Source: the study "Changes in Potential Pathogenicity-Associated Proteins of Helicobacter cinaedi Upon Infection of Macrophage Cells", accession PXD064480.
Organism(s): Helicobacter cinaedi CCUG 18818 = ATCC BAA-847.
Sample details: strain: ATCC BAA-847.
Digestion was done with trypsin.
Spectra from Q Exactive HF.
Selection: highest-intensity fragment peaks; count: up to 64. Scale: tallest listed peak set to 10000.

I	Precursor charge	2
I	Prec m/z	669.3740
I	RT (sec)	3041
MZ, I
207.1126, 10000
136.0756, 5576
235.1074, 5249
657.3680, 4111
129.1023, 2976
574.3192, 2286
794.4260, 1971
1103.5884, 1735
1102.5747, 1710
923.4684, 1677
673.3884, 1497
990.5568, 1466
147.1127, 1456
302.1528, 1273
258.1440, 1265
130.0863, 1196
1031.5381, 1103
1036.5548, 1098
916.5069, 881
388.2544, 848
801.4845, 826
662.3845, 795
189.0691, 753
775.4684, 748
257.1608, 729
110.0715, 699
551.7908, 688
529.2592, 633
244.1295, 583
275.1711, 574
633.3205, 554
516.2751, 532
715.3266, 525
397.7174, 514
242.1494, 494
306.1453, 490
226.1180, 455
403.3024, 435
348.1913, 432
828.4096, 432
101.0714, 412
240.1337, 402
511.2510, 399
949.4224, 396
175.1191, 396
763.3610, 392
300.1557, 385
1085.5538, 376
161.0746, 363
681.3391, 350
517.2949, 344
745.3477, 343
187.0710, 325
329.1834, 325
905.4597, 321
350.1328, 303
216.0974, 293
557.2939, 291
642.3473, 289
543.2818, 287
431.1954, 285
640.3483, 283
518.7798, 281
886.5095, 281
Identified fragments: y1 +K (147.1127), y3 +KK (403.3024), y6 +SGD (662.3845), y7 +L (775.4684), y9 +SQ (990.5568), b2 +SF (235.1074), b3 +L (348.1913), y1-18 (129.1023), y1-17 (130.0863), a2 (207.1126), int LSG-18 (240.1337), int LSG (258.1440), int LSQ (329.1834), imm Q (101.0714)
Interpretation: SFLSQLSGDKKK, firm, 99%
Elemental formula: C59H100N16O19
From protein: Chaperone protein HtpG (htpG, A0AAI8MM16)
Location: 102-113
Taxon: Helicobacter cinaedi
Residues the ladder does not order: S1-F2, S4-Q5, S7-D9
Apparently also in the isolation window: GMIIEHPNSAIR/2 at m/z 669.35, with y1 (175.1191), b2 (189.0691), b3 (302.1528), y6 (657.3680), b6 (681.3391), y7 (794.4260), y8 (923.4684), y9 (1036.5548)